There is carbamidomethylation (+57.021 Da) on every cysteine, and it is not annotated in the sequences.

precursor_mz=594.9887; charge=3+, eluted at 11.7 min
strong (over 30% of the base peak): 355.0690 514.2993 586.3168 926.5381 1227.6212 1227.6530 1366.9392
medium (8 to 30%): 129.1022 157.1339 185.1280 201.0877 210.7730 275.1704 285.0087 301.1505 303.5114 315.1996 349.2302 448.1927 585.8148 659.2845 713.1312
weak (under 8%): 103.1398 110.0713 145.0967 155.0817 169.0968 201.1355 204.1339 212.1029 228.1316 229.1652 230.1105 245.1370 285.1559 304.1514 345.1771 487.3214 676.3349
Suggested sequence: LAATGAAGPM[Oxidation]GQVKPAAAGK, probability 90%
PTMs: oxidation on M10
Mass error: -0.9 ppm
Explained intensity: 43%
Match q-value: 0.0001
Residues whose order the peaks leave open: L1-A2, A3-A7, P9-M10, G11-K14, P15-A17, G19-K20
Marked peaks: 129.10 y1-H2O, 157.13 a2, 185.13 b2, 204.13 y2, 275.17 y3, 285.16 GQV internal, 301.15 AATG internal, 514.30 y6, 585.81 y12(2+), 926.54 y10, 1227.65 y13

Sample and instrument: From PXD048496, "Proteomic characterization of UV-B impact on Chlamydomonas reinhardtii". Sample organism: Chlamydomonas reinhardtii. Sample details: material: cells, membrane-enriched pellet; treatment: control (UV-B blocked); time: 16 h; medium: High Salt Medium. The sample was digested using trypsin. Spectra were acquired on Q Exactive HF.